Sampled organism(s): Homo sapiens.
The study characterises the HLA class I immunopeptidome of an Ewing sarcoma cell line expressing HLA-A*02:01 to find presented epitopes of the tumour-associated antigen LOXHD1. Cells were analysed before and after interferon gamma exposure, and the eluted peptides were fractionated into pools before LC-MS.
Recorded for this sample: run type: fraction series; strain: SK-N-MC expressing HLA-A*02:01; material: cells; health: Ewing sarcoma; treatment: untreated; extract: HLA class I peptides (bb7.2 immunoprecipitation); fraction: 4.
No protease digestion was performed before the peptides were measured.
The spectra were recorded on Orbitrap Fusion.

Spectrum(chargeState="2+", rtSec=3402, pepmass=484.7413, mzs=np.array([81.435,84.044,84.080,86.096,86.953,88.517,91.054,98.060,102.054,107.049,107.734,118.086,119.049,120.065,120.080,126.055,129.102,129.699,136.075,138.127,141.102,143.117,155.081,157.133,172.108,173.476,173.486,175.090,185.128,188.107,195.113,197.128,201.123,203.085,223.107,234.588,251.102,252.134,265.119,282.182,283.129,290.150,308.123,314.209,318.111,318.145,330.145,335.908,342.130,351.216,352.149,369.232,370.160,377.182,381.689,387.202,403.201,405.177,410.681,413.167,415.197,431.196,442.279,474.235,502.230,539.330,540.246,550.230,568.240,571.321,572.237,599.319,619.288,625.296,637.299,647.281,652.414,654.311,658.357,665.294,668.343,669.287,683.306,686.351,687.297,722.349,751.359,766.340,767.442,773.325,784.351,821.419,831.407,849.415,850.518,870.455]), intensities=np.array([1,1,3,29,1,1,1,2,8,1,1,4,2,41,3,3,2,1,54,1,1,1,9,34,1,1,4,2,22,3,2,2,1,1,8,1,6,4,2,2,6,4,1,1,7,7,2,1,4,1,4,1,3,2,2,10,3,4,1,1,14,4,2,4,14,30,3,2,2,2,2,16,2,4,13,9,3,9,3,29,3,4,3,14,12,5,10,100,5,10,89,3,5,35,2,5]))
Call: ALPPGYSYT
Certainty: 99%
Molecular formula: C46H65N9O14
Mass error: +3.0 ppm
Explained intensity: 73%
Fragment matches:
mz,ion
86.10,Imm-L/I
102.05,y1-H2O
120.07,y1
136.08,Imm-Y
155.08,int. PG
157.13,a2
185.13,b2
195.11,int. PP
223.11,int. YS-CO
251.10,int. YS
252.13,int. PPG
265.12,y2-H2O
282.18,b3
283.13,y2
308.12,int. GYS
318.15,int. PGY
352.15,y3-H2O
370.16,y3
405.18,int. PGYS
415.20,int. PPGY
502.23,int. PPGYS
568.24,int. PGYSY
571.32,a6
572.24,y5-H2O
599.32,b6
658.36,a7
665.29,int. PPGYSY
668.34,b7-H2O
669.29,y6-H2O
686.35,b7
687.30,y6
766.34,y7-H2O
784.35,y7
821.42,a8
831.41,b8-H2O
849.42,b8